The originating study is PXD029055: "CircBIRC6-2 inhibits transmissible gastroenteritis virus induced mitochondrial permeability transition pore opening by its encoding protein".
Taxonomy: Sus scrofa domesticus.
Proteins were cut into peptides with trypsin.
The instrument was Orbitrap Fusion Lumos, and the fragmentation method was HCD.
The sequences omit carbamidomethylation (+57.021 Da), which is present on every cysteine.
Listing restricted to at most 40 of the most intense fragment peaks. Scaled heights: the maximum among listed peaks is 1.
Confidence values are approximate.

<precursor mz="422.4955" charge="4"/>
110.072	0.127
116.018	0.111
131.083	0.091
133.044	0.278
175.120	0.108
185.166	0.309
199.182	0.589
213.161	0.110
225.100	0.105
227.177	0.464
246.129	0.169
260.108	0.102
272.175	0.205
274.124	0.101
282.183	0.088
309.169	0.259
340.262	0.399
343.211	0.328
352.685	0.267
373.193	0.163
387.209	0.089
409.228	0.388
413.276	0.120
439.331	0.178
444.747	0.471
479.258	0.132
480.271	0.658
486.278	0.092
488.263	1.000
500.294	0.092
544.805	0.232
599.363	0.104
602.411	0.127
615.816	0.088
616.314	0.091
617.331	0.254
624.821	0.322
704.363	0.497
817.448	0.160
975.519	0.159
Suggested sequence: LILVCLSALSHHAPR, probability 99%
Modifications: only the fixed ones | Chemical formula: C75H127N23O19S | Theoretical neutral mass: 1685.9399 Da | Bond coverage: 13 of 14 | Observed mass: 1685.953 Da | Specificity: one end was not made by the enzyme
Assignments: Imm-H = 110.072 | Imm-C(cam) = 133.044 | y1 = 175.120 | internal-LV-CO = 185.166 | a2 = 199.182 | internal-LV = 213.161 | internal-SH = 225.100 | b2 = 227.177 | internal-CL-CO = 246.129 | internal-VC = 260.108 | y2 = 272.175 | internal-CL = 274.124 | y5++ = 309.169 | b3 = 340.262 | y3 = 343.211 | y6++ = 352.685 | internal-LVC = 373.193 | y7++ = 409.228 | b4 = 439.331 | y8++ = 444.747 | y9-H2O++ = 479.258 | y4 = 480.271 | internal-ILVC = 486.278 | y9++ = 488.263 | y10++ = 544.805 | b5 = 599.363 | y11-H2O++ = 615.816 | y11-NH3++ = 616.314 | y5 = 617.331 | y11++ = 624.821 | y6 = 704.363 | y7 = 817.448 | y9 = 975.519